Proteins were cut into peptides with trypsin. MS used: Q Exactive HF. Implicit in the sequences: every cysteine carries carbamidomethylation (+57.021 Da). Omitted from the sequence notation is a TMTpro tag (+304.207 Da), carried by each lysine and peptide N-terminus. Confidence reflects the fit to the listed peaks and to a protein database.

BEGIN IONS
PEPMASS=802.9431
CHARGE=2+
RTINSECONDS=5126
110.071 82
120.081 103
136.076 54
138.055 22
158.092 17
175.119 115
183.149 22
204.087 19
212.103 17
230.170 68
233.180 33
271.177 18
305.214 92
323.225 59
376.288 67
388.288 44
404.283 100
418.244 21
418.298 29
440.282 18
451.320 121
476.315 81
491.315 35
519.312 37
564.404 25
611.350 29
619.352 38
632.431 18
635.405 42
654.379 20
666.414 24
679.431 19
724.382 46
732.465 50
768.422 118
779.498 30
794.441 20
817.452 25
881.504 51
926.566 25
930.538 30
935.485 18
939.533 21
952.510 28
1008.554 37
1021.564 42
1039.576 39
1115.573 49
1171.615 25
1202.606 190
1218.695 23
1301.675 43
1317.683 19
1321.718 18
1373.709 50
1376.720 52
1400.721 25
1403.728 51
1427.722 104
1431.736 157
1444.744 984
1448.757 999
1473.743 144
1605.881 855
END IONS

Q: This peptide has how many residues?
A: 11 residues long.

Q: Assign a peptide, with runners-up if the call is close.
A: VSYNIGTMFLR (confidence 99%)

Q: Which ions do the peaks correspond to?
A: 175.119 -> y1; 724.382 -> y6; 404.283 -> b1; 491.315 -> b2; 654.379 -> b3; 768.422 -> b4; 881.504 -> b5; 1039.576 -> b7; 1317.683 -> b9; 158.092 -> y1-NH3; 271.177 -> y2-NH3; 418.244 -> y3-NH3; 1021.564 -> b7-H2O; 376.288 -> a1; 120.081 -> F immonium; 136.076 -> Y immonium; 305.214 -> cleaved tag

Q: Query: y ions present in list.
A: y1 and y6.

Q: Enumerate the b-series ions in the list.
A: b1, b2, b3, b4, b5, b7 and b9.